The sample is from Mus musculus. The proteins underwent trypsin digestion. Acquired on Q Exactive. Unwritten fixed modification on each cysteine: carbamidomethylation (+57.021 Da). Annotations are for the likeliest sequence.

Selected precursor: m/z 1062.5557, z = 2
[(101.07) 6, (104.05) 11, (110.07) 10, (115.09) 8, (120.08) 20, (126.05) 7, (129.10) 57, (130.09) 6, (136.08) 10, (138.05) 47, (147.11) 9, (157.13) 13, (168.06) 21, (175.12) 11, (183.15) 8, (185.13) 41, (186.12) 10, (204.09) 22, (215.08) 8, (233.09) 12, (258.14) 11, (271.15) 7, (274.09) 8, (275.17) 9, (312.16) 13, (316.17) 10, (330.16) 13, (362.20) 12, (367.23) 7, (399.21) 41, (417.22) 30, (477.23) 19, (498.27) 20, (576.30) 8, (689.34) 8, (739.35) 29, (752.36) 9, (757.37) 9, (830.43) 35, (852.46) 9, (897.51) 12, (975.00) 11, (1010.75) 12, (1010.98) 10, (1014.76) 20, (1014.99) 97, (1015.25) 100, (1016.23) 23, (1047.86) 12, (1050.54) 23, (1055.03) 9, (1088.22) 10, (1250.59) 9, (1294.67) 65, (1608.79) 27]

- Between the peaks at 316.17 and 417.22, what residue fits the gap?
  Delta = 101.05; match: threonine (T) (residue mass 101.05).

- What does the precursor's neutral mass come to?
  By the relation M = (m/z − 1.00728) × 2, M is 2123.097 Da.

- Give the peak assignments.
  147.11 y1; 275.17 y2; 362.20 y3; 477.23 y4; 576.30 y5; 739.35 y6; 1050.54 y9; 1294.67 y11; 185.13 b2; 316.17 b3; 417.22 b4; 129.10 y1-H2O; 130.09 y1-NH3; 258.14 y2-NH3; 399.21 b4-H2O; 498.27 b5-H2O; 157.13 a2; 689.34 int PTIYVD; 101.07 Q immonium; 104.05 M immonium; 120.08 F immonium; 136.08 Y immonium

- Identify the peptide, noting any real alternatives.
  ALMTVGKEPFPTIYVDSQK
Posterior probability: 99%

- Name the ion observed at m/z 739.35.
  m/z 739.35 represents y6, namely the last 6 residues (YVDSQK), charge 1+.

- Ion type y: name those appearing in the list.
  y1, y2, y3, y4, y5, y6, y9 and y11.

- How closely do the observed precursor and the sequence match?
  Calculated m/z 1062.5559 implies an error of -0.2 ppm.